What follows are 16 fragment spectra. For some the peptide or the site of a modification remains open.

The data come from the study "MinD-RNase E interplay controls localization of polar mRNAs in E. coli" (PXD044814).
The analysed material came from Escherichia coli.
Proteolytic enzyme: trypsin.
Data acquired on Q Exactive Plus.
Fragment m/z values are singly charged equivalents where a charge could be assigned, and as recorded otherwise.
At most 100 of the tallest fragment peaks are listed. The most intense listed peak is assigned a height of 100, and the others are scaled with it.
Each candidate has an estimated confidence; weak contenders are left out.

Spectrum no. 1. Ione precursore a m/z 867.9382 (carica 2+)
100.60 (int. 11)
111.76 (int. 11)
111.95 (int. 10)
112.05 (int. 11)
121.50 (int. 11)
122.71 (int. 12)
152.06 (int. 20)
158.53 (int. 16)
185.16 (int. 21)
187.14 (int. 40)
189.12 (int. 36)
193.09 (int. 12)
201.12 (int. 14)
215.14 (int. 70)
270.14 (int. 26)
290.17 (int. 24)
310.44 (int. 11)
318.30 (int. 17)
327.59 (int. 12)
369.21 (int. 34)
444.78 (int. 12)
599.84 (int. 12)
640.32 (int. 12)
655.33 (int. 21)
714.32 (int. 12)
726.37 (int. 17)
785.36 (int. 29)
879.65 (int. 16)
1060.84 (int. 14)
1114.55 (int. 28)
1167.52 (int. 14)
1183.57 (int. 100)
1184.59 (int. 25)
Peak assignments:
187.14 → internal TI-CO
189.12 → y2
201.12 → b2
215.14 → internal TI
270.14 → b3-H2O
290.17 → y3
369.21 → b4-H2O
655.33 → b7-H2O
726.37 → b8-H2O
1114.55 → b13
1183.57 → b14-H2O
Sequence: SLSVNTAAAGGNASLMTIG (tentative)

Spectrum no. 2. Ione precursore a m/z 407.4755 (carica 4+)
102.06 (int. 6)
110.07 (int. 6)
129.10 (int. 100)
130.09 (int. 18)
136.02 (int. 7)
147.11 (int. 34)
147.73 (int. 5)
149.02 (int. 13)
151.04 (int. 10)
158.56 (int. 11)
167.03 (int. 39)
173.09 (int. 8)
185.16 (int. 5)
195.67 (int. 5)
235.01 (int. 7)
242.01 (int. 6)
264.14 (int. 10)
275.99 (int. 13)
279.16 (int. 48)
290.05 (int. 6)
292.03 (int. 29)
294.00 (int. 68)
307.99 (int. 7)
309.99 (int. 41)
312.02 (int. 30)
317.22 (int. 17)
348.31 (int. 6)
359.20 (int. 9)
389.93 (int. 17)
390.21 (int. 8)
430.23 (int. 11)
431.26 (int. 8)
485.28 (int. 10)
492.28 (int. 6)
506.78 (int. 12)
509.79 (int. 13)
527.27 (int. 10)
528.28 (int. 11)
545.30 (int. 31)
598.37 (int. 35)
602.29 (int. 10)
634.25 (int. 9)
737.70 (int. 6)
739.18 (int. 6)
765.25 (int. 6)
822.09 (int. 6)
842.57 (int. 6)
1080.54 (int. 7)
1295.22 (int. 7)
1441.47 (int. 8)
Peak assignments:
102.06 → immonium E
129.10 → y1-H2O
130.09 → y1-NH3
147.11 → y1
173.09 → b2
317.22 → y3
430.23 → b4
431.26 → y4
528.28 → y5-NH3
545.30 → y5
Sequence: ATKEPIKNEANNGLK (good)
Calculated monoisotopic mass: 1625.8737 Da
Protein's organism: Escherichia coli

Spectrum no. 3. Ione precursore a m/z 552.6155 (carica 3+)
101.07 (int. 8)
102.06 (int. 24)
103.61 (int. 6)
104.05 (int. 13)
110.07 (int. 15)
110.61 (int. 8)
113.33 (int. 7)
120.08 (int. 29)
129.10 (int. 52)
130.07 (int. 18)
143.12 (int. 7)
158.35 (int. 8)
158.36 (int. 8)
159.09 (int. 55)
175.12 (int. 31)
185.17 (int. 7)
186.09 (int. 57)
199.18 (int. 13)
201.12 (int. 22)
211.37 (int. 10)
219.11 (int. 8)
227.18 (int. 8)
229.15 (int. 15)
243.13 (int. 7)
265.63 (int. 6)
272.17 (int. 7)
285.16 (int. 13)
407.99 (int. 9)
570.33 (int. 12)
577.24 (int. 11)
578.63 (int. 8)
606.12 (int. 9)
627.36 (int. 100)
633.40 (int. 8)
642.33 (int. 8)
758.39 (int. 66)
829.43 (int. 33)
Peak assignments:
101.07 → immonium Q
104.05 → immonium M
159.09 → immonium W
175.12 → y1
186.09 → b2
272.17 → y2
285.16 → b3
570.33 → y5
627.36 → y6
829.43 → y8
Sequence: ANVVADAWAMGGQIPR (firm)
Calculated monoisotopic mass: 1654.8250 Da
Protein's organism: Escherichia coli

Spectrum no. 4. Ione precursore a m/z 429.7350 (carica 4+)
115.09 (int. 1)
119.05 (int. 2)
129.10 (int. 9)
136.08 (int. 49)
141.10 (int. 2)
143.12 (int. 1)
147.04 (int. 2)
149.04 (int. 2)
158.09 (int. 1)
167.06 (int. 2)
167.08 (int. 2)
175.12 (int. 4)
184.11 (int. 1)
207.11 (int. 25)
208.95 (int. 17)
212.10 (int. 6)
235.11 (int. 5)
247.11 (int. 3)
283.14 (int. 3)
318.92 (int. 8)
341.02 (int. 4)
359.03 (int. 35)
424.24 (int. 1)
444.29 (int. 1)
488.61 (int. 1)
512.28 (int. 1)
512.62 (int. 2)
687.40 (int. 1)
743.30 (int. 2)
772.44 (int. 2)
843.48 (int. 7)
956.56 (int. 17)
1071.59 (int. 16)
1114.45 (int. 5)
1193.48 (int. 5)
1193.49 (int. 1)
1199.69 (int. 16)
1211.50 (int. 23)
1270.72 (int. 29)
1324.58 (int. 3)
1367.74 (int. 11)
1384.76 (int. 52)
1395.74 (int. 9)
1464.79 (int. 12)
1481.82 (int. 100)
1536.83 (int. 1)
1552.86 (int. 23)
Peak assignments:
136.08 → immonium Y
158.09 → y1-NH3
175.12 → y1
184.11 → internal PN-CO
207.11 → a2
212.10 → internal PN
235.11 → b2
283.14 → internal APN
424.24 → y12^3
444.29 → y4
772.44 → y7
843.48 → y8
956.56 → y9
1071.59 → y10
1199.69 → y11
1270.72 → y12
1367.74 → y13-NH3
1384.76 → y13
1464.79 → y14-NH3
1481.82 → y14
1552.86 → y15
Sequence: YAPNAKDLAGRDVVAR (firm)
Calculated monoisotopic mass: 1714.9115 Da
Protein's organism: Escherichia coli

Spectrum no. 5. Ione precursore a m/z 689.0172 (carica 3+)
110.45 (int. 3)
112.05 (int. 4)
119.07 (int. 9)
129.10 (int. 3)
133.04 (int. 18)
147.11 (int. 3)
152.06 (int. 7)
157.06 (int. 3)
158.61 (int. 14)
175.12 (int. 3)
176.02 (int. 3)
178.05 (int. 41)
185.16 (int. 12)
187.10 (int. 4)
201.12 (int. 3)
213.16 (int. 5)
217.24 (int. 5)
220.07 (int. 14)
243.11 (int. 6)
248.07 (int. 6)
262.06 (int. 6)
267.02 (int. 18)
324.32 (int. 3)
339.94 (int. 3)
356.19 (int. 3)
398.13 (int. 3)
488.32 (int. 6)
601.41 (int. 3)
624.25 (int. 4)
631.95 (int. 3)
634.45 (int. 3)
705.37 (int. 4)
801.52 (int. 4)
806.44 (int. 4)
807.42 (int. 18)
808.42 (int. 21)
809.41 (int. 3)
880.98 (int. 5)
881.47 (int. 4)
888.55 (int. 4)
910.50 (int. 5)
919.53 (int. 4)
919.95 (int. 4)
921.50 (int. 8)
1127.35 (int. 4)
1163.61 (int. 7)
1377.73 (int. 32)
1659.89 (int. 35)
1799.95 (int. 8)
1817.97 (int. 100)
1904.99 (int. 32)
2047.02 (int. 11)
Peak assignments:
133.04 → a1
175.12 → y1
201.12 → internal TV
220.07 → a2
248.07 → b2
488.32 → y4
624.25 → b12-NH3^2
801.52 → y7
880.98 → y16^2
888.55 → y8
1659.89 → y15
1799.95 → y17-H2O
1817.97 → y17
1904.99 → y18
Sequence: C[Carbamidomethyl]SGTGTVRDNESLSLSILR (firm)
Calculated monoisotopic mass: 2064.0270 Da
Protein's organism: Escherichia coli

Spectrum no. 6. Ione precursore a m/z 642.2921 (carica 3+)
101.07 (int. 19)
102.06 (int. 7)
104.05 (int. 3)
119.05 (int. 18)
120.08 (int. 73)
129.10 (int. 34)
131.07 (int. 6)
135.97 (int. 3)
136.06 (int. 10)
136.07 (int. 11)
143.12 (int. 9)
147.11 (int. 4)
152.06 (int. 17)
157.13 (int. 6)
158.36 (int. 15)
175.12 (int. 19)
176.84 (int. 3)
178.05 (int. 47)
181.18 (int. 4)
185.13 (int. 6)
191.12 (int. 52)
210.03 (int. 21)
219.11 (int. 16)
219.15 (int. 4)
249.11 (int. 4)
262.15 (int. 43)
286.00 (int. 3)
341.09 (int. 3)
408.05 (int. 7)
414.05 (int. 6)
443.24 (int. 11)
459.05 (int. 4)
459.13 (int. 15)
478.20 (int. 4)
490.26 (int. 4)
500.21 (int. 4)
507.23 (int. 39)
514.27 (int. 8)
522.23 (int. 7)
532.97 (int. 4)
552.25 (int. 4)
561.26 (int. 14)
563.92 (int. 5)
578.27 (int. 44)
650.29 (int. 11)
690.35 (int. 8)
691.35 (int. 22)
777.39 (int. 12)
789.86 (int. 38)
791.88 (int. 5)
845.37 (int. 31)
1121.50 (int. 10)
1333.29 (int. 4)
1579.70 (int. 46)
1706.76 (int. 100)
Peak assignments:
101.07 → immonium Q
102.06 → immonium E
120.08 → immonium F
136.07 → immonium Y
175.12 → y1
191.12 → a2
219.11 → b2
262.15 → y2
490.26 → y4
500.21 → y8-H2O^2
552.25 → internal FQFE
650.29 → y5
789.86 → y12^2
845.37 → y13-NH3^2
1706.76 → y13
Sequence: AFQFEREGYFC[Carbamidomethyl]LDSR (good)
Calculated monoisotopic mass: 1923.8574 Da
Protein's organism: Escherichia coli

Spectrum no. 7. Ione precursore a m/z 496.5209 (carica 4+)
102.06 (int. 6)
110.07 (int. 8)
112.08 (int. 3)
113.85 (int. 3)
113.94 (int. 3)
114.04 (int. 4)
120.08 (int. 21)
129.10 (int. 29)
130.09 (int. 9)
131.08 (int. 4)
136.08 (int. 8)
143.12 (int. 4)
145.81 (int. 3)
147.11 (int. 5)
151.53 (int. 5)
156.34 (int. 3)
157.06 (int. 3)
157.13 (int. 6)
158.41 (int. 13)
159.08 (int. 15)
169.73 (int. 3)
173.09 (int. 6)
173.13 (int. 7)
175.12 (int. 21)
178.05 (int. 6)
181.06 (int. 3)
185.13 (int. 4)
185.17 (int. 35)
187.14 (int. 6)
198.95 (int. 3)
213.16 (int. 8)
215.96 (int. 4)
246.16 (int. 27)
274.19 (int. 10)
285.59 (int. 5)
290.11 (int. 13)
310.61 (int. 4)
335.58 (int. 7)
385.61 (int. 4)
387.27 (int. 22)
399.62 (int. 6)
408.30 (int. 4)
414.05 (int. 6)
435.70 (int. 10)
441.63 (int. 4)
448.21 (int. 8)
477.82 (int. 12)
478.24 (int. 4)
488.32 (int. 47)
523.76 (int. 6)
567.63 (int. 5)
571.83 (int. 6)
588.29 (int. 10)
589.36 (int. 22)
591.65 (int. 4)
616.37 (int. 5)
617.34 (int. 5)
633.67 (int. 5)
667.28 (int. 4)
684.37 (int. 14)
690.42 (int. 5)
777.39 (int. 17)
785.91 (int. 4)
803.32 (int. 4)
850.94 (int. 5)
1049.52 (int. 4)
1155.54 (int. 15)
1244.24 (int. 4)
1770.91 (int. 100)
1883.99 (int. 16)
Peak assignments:
102.06 → immonium E
129.10 → y1-H2O
130.09 → y1-NH3
147.11 → y1
185.17 → a2
213.16 → b2
571.83 → y10^2
616.37 → y6
684.37 → b12^2
777.39 → y14-NH3^2
785.91 → y14^2
1770.91 → y16
1883.99 → y17
Sequence: VLAEQNADVRRDPASLTK (good)
Calculated monoisotopic mass: 1982.0545 Da
Protein's organism: Escherichia coli

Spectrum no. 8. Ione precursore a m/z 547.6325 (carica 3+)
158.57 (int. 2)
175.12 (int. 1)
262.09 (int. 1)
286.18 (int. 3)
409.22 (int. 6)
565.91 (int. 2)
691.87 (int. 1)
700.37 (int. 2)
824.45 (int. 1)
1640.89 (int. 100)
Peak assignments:
175.12 → y1
409.22 → y7^2
691.87 → y12-NH3^2
700.37 → y12^2
824.45 → b7
1640.89 → precursor
Sequence: LQTLPRDSSPSRQR (tentative)

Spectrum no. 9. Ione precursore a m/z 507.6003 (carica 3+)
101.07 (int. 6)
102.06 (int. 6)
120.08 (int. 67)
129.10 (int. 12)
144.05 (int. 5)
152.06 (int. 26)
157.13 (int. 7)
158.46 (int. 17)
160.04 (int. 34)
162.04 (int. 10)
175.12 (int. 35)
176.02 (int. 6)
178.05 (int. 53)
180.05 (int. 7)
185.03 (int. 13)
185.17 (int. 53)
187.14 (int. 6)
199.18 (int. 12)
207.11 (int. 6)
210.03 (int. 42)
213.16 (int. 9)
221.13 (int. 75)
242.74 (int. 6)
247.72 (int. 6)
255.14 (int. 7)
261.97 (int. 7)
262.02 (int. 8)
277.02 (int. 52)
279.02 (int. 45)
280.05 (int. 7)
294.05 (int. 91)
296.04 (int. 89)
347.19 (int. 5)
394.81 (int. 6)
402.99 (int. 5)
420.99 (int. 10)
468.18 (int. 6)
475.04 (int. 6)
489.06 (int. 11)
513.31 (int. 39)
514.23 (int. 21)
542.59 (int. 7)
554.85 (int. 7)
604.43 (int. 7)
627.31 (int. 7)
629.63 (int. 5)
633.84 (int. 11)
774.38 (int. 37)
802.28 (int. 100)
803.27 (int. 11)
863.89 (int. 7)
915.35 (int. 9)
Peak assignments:
120.08 → immonium F
175.12 → y1
221.13 → a2
514.23 → y4
627.31 → y5
774.38 → y6
Sequence: TFNGTIIFISHDR (good)
Calculated monoisotopic mass: 1519.7783 Da
Protein's organism: Escherichia coli

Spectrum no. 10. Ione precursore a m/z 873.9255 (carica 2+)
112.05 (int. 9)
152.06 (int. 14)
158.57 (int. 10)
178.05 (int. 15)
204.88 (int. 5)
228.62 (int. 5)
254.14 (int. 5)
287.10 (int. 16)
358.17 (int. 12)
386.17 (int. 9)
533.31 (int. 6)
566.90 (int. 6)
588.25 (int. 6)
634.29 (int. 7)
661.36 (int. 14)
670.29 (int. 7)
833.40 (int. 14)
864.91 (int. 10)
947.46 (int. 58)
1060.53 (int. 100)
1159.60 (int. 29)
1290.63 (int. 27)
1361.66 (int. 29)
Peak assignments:
287.10 → b3
358.17 → a4
386.17 → b4
533.31 → y5
588.25 → b6
661.36 → y6
670.29 → b7-NH3
833.40 → y8
864.91 → precursor-H2O^2
947.46 → y9
1060.53 → y10
1159.60 → y11
1290.63 → y12
1361.66 → y13
Sequence: GDNVAMVINGDQGTISR (firm)
Calculated monoisotopic mass: 1745.8366 Da
Protein's organism: Escherichia coli

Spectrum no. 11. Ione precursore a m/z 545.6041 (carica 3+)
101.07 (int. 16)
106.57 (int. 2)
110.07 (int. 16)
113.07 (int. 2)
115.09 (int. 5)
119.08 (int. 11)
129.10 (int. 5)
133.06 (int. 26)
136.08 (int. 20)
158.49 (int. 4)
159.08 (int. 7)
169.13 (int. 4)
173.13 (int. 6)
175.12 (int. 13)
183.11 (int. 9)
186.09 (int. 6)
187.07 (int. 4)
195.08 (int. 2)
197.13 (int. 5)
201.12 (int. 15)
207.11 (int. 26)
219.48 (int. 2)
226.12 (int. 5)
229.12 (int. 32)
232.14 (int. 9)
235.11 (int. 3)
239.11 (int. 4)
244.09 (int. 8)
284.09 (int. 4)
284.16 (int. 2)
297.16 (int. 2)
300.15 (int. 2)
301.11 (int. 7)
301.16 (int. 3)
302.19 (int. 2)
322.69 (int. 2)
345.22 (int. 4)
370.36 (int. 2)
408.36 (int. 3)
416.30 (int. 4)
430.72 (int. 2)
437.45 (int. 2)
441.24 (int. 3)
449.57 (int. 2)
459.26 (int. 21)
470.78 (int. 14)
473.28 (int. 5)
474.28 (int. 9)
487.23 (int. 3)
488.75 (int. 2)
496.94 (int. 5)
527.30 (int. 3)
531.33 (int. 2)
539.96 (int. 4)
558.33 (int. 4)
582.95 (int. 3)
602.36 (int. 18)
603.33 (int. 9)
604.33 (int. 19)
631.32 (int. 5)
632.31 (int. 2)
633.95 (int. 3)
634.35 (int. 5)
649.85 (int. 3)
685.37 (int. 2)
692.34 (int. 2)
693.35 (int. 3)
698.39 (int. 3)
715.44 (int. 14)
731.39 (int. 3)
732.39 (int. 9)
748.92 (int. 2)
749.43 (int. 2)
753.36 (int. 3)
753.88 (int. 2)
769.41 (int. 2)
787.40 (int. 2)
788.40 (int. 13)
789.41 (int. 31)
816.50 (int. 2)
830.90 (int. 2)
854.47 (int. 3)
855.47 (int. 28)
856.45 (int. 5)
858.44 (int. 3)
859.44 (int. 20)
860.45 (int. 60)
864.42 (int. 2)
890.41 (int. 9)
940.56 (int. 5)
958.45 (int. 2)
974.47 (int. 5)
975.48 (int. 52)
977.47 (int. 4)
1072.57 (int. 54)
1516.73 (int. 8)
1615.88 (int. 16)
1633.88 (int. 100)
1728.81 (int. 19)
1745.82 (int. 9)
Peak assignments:
101.07 → immonium Q
159.08 → b2
175.12 → y1
416.30 → y3
470.78 → y8^2
531.33 → y4
602.36 → y5
715.44 → y6
940.56 → y8
1516.73 → y13-NH3
Sequence: TGNM[Oxidation]M[Oxidation]QPQLADKIR (good)
Calculated monoisotopic mass: 1633.7916 Da
Protein's organism: Escherichia coli

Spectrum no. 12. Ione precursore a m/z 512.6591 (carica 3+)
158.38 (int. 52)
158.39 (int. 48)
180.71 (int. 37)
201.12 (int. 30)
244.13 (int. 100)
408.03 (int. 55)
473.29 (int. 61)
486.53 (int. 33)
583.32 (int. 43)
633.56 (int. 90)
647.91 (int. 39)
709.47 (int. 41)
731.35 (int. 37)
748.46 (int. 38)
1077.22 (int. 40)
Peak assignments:
473.29 → y5
647.91 → y13^2
748.46 → b7-H2O
Sequence: QLPLKSVALILAGGR (tentative)

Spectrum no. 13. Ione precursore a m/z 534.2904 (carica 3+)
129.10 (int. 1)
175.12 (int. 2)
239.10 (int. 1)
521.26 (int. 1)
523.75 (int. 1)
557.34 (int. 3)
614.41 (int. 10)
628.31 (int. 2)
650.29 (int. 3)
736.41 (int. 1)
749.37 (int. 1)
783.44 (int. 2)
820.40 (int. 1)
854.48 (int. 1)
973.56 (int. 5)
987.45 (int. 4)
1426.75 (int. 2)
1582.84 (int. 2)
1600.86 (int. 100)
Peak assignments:
175.12 → y1
614.41 → y5
628.31 → b5
973.56 → y8
987.45 → b8
1426.75 → b12
1600.86 → precursor
Sequence: VRENEPFDVALRR (good)
Calculated monoisotopic mass: 1599.8481 Da
Protein's organism: Escherichia coli

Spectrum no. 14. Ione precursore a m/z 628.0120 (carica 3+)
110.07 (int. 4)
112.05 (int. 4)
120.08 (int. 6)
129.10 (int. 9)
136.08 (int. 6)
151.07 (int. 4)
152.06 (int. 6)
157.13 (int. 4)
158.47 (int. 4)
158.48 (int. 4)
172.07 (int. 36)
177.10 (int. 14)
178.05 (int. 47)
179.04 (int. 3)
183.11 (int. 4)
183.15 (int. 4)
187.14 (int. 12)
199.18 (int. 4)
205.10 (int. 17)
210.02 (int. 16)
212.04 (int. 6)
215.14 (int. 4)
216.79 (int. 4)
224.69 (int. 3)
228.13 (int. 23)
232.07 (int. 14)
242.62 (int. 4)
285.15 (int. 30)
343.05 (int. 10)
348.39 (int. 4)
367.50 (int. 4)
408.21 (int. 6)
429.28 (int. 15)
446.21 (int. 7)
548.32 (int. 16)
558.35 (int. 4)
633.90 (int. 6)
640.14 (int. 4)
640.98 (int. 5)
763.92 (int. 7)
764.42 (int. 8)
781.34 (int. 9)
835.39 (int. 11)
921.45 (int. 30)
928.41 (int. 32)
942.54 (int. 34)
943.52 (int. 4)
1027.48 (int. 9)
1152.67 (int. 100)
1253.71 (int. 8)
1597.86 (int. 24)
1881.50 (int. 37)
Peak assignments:
129.10 → y1-H2O
172.07 → b2
285.15 → b3
429.28 → y4
446.21 → internal AC[Carbamidomethyl]IT
763.92 → y14^2
942.54 → y9
1152.67 → y11
1253.71 → y12
1597.86 → y15
Sequence: NGLAC[Carbamidomethyl]ITPISALNQPGKK (good)
Calculated monoisotopic mass: 1881.0142 Da
Protein's organism: Escherichia coli

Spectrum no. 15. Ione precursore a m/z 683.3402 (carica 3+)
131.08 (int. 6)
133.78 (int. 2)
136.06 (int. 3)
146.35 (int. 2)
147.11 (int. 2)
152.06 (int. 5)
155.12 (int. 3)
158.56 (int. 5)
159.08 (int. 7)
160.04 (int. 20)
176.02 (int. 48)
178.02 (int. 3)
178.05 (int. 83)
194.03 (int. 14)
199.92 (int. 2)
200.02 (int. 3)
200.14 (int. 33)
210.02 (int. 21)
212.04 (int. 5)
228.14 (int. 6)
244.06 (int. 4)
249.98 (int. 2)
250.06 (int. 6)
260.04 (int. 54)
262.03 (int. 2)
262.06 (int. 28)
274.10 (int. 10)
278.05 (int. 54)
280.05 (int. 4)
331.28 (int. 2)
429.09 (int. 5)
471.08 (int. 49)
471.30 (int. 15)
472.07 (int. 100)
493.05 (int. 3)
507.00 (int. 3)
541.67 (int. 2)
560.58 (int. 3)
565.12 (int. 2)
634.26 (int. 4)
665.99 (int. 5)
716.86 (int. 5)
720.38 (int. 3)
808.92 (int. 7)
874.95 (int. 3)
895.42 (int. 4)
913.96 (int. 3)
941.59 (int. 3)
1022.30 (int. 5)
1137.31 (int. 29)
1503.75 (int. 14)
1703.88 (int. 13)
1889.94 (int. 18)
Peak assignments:
131.08 → a2
159.08 → b2
274.10 → b3
471.30 → y8^2
716.86 → y12^2
808.92 → y14^2
941.59 → y8
1503.75 → y13
1703.88 → y15
1889.94 → y17
Sequence: SADASLADM[Oxidation]NDPSLITVRR (good)
Calculated monoisotopic mass: 2047.0004 Da
Protein's organism: Escherichia coli

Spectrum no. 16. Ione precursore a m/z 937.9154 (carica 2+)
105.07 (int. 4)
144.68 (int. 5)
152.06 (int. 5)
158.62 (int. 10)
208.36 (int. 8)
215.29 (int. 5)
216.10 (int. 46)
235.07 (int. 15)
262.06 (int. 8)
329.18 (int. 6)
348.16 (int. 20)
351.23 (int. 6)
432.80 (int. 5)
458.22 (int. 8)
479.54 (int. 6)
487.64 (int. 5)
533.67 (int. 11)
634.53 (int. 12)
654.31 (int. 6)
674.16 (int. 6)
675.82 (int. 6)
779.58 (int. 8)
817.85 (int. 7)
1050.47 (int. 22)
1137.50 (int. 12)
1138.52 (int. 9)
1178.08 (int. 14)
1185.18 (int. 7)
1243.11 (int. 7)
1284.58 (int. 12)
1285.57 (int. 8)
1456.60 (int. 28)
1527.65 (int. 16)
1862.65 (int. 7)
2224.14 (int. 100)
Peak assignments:
216.10 → internal SGA
235.07 → b2
329.18 → internal SLAG
348.16 → b3
1050.47 → y10
1137.50 → y11
1284.58 → y12
1456.60 → y14
1527.65 → y15
Sequence: M[Oxidation]SLAGDFSGADIDADAFR (good)
Calculated monoisotopic mass: 1873.8152 Da
Protein's organism: Escherichia coli